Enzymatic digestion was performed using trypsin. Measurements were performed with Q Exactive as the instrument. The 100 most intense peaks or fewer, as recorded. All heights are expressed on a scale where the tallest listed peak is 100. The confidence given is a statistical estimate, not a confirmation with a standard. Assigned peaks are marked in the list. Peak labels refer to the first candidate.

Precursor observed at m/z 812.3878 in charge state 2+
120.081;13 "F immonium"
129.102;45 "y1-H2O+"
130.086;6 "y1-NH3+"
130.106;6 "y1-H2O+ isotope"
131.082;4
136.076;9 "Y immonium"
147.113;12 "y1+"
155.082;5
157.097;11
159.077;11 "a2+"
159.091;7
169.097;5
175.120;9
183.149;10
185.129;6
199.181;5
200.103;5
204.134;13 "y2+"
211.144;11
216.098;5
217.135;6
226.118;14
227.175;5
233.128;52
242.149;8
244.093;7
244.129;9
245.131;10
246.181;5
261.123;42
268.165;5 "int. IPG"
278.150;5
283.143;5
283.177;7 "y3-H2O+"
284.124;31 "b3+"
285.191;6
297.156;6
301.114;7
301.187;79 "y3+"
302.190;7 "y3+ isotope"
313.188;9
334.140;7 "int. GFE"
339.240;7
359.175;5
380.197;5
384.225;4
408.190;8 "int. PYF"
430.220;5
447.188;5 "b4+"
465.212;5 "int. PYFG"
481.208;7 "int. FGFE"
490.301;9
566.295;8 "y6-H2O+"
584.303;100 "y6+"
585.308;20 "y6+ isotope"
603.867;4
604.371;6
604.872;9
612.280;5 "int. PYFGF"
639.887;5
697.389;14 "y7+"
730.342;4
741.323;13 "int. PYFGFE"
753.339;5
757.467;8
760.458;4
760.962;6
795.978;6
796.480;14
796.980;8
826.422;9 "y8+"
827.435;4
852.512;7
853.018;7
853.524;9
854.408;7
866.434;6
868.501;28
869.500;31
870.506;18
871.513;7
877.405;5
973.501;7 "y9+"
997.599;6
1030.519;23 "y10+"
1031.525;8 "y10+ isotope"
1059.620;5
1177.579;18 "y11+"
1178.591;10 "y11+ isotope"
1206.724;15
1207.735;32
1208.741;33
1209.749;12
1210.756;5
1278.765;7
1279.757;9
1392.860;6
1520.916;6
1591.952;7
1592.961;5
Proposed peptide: DAPYFGFEIPGEPGK
Reliability: very strong, 99%
PTMs: none | Formula: C77H106N16O23 | Precursor mass error: -0.4 ppm | Explained intensity: 43% | Bonds covered: 10 of 14 | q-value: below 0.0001 | Observed mass: 1622.761 Da